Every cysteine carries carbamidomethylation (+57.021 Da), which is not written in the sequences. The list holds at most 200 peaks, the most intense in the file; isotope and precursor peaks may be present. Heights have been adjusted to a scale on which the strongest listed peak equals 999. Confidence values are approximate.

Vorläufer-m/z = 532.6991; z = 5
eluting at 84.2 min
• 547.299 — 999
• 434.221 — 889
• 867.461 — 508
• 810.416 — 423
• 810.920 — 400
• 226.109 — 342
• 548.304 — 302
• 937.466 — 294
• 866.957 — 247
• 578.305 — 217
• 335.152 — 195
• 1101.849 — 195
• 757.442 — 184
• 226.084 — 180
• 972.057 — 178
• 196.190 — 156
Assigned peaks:
- y2+ +CR, 335.15
- y3+ +V, 434.22
- y4+ +I, 547.30
- y6+ +PL, 757.44
- b8+, 937.47
- b15++, 810.42
- b16++ +L, 866.96
- b16+++, 578.31
- y4+ M+1, 548.30
- b15++ M+1, 810.92
- b16++ M+1, 867.46
ID: IYHSHIDAPKDIATGLIGPLIVCR [probable, 90%]
Theoretical neutral mass: 2658.4316 Da; Error: +10.3 ppm; Bonds covered: 7 of 23; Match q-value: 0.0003; Organism: Pogona vitticeps; Neutral mass: 2658.459 Da

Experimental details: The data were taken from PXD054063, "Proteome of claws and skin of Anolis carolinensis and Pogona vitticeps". Species in the dataset: Anolis carolinensis and Pogona vitticeps. Tissue lysed in urea/thiourea/CHAPSO/DTT at 70 °C, homogenized, reduced, alkylated, SP3 bead cleanup, trypsin/LysC digestion, SPE; nano-LC Ultimate 3000 with Orbitrap Exploris 480 and FAIMS. Digestion of the proteins employed trypsin. These are HCD spectra acquired on Orbitrap Exploris 480.